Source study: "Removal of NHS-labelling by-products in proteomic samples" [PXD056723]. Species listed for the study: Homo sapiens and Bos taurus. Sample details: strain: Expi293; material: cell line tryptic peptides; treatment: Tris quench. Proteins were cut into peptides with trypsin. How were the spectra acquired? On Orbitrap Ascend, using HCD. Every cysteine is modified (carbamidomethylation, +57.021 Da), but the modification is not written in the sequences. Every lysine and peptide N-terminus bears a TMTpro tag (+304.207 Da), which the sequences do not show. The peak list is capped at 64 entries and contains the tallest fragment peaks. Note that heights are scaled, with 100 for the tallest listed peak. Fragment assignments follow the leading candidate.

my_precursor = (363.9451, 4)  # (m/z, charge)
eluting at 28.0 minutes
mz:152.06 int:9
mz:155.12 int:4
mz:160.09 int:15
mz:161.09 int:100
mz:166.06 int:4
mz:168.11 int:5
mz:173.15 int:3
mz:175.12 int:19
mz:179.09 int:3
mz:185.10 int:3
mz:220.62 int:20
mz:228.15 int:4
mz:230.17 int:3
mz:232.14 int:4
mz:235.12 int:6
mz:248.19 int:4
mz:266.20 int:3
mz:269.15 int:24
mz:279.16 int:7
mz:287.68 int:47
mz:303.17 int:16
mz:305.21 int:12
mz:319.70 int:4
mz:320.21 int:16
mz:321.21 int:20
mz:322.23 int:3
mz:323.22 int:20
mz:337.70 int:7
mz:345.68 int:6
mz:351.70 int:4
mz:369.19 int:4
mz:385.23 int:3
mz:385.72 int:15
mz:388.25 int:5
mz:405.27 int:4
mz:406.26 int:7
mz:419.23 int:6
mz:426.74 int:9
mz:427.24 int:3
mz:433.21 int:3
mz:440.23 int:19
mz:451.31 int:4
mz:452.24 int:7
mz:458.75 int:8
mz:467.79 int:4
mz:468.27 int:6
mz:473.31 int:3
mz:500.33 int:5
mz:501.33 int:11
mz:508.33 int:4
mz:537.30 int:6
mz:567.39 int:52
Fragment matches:
- 175.12: y1 +R
- 303.17: y2 +Q
- 440.23: y3 +H
- 220.62: y3 2+
- 269.15: y4 2+ +P
- 452.24: b1 +M[Oxidation]
- 351.70: b3 2+ +LH
- 458.75: b5 2+ +VD
- 501.33: b2-CH4SO
- 305.21: cleaved tag
Likeliest peptide: M[Oxidation]LHVDPHQR
Match confidence: firm, 99%
Formula: C56[13C]7H102N18[15N]2O17S
Theoretical neutral mass: 1451.7628 Da
Mass error: -7.9 ppm
Share of listed intensity explained: 24%
Bonds covered: 6 of 8
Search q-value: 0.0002
Residues the ladder does not order: L2-H3, V4-D5